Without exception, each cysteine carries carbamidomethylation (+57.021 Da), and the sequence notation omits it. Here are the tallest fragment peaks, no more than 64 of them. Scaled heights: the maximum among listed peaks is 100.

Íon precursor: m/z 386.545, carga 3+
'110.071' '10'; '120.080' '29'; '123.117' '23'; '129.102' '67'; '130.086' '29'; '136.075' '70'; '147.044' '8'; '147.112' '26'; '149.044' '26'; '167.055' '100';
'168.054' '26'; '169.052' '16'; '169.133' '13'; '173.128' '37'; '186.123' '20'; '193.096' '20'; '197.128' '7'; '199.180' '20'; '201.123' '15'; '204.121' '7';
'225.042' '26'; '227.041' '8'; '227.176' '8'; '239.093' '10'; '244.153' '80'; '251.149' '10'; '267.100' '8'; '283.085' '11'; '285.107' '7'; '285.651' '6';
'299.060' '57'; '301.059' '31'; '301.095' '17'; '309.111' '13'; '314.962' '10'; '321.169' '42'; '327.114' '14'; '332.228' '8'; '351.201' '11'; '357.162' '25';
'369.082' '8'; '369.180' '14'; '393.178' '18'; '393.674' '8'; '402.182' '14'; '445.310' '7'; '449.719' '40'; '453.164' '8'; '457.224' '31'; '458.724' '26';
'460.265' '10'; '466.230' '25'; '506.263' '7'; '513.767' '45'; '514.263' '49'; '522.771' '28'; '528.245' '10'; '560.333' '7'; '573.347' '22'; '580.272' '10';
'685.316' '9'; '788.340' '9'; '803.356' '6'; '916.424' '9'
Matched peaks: y(1)-H2O at 129.10, y(1)-NH3 at 130.09, imm. Y at 136.08, y(1) at 147.11, a(2) at 199.18, b(2) at 227.18, y(3) at 332.23, y(4) at 445.31, y(8)-H2O++ at 457.22, y(8)++ at 466.23, b(9)++ at 506.26, y(9)-H2O++ at 513.77, y(9)-NH3++ at 514.26, y(9)++ at 522.77, y(5)-H2O at 580.27
Best hit: ILGYIDIGKK + a calcium ion in place of two protons (+37.947 Da) (site open)
Posterior probability: 90%
Source protein: Aldehyde dehydrogenase 5, mitochondrial (DASC09_036440, A0AAV5QNR9)
Location: 418-427
Precursor neutral mass: 1156.613 Da

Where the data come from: Species of origin: Saccharomycopsis capsularis. Recorded for this sample: strain: NRRL Y-17639; genotype: wild type; material: cells; medium: YPD agar; time: vegetative growth, 3 days. Digestion of the proteins employed trypsin. Fragment spectra were generated by HCD and measured on Q Exactive.